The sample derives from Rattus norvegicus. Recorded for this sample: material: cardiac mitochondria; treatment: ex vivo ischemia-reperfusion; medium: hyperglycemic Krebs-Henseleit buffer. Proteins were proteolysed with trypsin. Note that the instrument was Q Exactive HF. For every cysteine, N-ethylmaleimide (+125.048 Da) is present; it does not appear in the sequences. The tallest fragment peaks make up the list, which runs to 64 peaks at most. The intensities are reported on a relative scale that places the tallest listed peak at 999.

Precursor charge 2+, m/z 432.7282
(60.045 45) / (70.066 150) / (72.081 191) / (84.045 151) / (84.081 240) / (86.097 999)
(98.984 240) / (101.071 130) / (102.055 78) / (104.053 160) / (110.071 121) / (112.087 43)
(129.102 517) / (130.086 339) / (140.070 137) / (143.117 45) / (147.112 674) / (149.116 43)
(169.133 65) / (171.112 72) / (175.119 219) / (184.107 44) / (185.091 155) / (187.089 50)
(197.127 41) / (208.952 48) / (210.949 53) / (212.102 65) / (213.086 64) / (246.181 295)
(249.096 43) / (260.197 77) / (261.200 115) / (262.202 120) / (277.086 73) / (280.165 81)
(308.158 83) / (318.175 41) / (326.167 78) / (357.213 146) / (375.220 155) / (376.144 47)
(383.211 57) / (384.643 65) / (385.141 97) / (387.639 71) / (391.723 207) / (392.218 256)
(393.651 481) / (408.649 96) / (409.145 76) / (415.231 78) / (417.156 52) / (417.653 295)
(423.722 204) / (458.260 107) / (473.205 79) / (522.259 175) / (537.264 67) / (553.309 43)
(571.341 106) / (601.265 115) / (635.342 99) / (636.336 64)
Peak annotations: 147.112 = y1; 246.181 = y2; 375.220 = y3; 522.259 = y4; 635.342 = y5; 318.175 = y5(2+); 129.102 = y1-18; 130.086 = y1-17; 357.213 = y3-18; 458.260 = y4-64; 571.341 = y5-64; 212.102 = b2-18; 213.086 = b2-17; 326.167 = b3-17; 473.205 = b4-17; 601.265 = b5-18; 101.071 = a1; 423.722 = precursor-18(2+); 277.086 = internal M(+15.99)E; 72.081 = V immonium; 84.045 = E-18 immonium; 84.081 = K-17 immonium; 86.097 = L/I immonium; 102.055 = E immonium; 104.053 = M immonium
Candidates, best first:
1. QTLM(+15.99)EVK (prob. 0.99)
Molecular formula: C36H65N9O13S
Precursor mass error: -0.5 ppm
Intensity explained: 56%
From protein: Hexokinase-1 (Hk1, P05708)
Protein's organism: Rattus norvegicus
Neutral mass: 863.442 Da
Order taken from the database: Q1-T2